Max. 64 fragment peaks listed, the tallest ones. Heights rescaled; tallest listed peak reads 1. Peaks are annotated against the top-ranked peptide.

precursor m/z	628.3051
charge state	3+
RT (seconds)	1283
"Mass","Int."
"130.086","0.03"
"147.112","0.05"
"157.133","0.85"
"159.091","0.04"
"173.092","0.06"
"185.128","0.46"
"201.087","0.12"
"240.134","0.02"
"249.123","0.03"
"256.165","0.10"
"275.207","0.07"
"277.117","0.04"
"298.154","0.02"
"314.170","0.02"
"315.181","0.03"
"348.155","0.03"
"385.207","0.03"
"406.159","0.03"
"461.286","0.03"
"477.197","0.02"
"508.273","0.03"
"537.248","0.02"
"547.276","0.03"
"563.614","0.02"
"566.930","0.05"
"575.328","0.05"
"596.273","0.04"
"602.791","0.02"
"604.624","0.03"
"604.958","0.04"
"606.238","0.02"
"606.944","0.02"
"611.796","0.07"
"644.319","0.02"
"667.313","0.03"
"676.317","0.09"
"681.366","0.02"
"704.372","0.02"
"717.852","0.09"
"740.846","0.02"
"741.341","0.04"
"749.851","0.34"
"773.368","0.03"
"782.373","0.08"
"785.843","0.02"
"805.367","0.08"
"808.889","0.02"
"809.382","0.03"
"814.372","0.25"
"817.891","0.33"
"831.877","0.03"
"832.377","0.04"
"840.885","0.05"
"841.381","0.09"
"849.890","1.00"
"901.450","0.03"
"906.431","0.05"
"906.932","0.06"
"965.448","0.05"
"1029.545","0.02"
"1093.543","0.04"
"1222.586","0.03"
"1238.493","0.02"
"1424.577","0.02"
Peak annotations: y1 147.112 | y2 275.207 | y3 461.286 | y4 575.328 | y5 704.372 | y7 965.448 | y8 1093.543 | y8 2+ 547.276 | y9 1222.586 | y9 2+ 611.796 | y10 2+ 676.317 | y11 2+ 749.851 | y12 2+ 814.372 | y13 2+ 849.890 | y13 3+ 566.930 | y14 2+ 906.431 | y14 3+ 604.624 | b2 185.128 | b3 256.165 | b4 385.207 | y1-NH3 130.086 | y7-CH4SO 901.450 | y8-CH4SO 1029.545 | y9-H2O 2+ 602.791 | y10-CH4SO 2+ 644.319 | y10-H2O 2+ 667.313 | y11-CH4SO 2+ 717.852 | y11-H2O 2+ 740.846 | y11-NH3 2+ 741.341 | y12-CH4SO 2+ 782.373 | y12-H2O 2+ 805.367 | y13-CH4SO 2+ 817.891 | y13-H2O 2+ 840.885 | y13-NH3 2+ 841.381 | a2 157.133 | AE-CO internal 173.092 | AE internal 201.087 | EF-CO internal 249.123 | EF internal 277.117 | LAE internal 314.170 | WK internal 315.181 | AEF internal 348.155 | EFE internal 406.159 | AEFE internal 477.197 | immonium W 159.091 | y14 3+ 13C 604.958 | y14 2+ 13C 906.932
Rank 1: ALAEFEEKM[+15.9949]NENWKK
Certainty: secure
Calculated mass: 1881.8931 Da | Precursor error: +0.2 ppm | Matched intensity: 93% | Bond coverage: 13 of 14 | Precursor neutral mass: 1881.893 Da | Order not fixed by the main ion series: M9-N10

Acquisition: The sample material stems from Homo sapiens. The protease here was trypsin. Ion dissociation was performed by HCD.